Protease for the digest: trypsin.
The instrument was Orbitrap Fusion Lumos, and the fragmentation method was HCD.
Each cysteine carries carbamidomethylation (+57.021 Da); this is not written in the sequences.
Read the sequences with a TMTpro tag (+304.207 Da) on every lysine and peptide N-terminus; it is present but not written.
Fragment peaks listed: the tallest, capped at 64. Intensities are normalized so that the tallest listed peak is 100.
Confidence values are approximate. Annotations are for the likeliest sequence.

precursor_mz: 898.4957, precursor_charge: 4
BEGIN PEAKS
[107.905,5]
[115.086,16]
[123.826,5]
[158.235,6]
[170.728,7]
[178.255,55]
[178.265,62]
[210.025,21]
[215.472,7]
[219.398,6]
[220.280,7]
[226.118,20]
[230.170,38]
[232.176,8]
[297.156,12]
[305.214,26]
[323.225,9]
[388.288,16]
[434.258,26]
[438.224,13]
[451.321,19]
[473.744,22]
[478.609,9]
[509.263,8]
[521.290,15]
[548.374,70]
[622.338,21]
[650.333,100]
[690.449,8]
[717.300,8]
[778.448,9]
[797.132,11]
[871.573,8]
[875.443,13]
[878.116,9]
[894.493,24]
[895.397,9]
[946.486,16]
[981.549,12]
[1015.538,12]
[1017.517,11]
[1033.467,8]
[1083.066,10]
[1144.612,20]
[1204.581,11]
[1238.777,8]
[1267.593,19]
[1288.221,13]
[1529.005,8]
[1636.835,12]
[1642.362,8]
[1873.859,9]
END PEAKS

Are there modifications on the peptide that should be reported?
None to report.

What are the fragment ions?
650.333 (b3), 548.374 (y2), 434.258 (b1), 305.214 (cleaved tag), 622.338 (a3), 451.321 (y1), 946.486 (b6), 521.290 (b2), 875.443 (b5), 297.156 (PQA internal), 1017.517 (b7), 1083.066 (b15++), 778.448 (y8++)

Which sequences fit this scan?
- ESEPQAAADATEVKESTEEKPK 99%

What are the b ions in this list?
b1, b2, b3, b5, b6, b7 and b15.

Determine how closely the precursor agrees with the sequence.
We calculate m/z 898.4940, so the error is +1.9 ppm.

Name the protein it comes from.
Brain acid soluble protein 1 (Basp1, Q91XV3), residues 39 to 60.